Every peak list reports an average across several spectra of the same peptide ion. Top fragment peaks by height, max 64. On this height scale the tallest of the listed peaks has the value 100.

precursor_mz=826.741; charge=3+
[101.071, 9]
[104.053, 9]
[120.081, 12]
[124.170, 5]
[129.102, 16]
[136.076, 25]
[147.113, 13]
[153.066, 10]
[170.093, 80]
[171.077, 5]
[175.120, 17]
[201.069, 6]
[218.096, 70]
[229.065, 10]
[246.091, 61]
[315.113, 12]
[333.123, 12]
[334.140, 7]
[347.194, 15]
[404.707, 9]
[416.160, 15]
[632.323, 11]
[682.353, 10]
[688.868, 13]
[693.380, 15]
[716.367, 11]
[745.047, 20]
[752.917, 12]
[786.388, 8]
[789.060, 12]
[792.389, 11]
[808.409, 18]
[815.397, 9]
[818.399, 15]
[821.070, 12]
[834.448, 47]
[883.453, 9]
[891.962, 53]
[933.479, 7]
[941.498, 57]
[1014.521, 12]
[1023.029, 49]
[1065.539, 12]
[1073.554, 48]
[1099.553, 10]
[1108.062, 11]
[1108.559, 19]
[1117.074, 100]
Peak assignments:
- 175.120: y1 +R
- 693.380: y5
- 347.194: y5²⁺
- 808.409: y6 +D
- 404.707: y6²⁺
- 632.323: y10²⁺
- 688.868: y11²⁺ +I
- 752.917: y12²⁺ +K
- 834.448: y13²⁺ +Y
- 891.962: y14²⁺ +D
- 941.498: y15²⁺ +V
- 1023.029: y16²⁺ +Y
- 1073.554: y17²⁺ +T
- 1117.074: y18²⁺ +S
- 745.047: y18³⁺
- 246.091: b2 +NM
- 333.123: b3 +S
- 883.453: y14-NH3²⁺
- 1014.521: y16-NH3²⁺
- 1108.062: y18-H2O²⁺
- 1108.559: y18-NH3²⁺
- 229.065: b2-NH3
- 315.113: b3-H2O
- 416.160: b4-H2O
- 218.096: a2
- 821.070: parent-NH3³⁺
- 104.053: immonium M
- 120.081: immonium F
- 136.076: immonium Y
Call: NMSTYVDYKINLLDDNRFTR
Confidence: near certain
Chemical formula: C108H168N30O35S
Explained intensity: 75%

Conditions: The sample analysed here came from Escherichia coli. Fragmentation mode: HCD.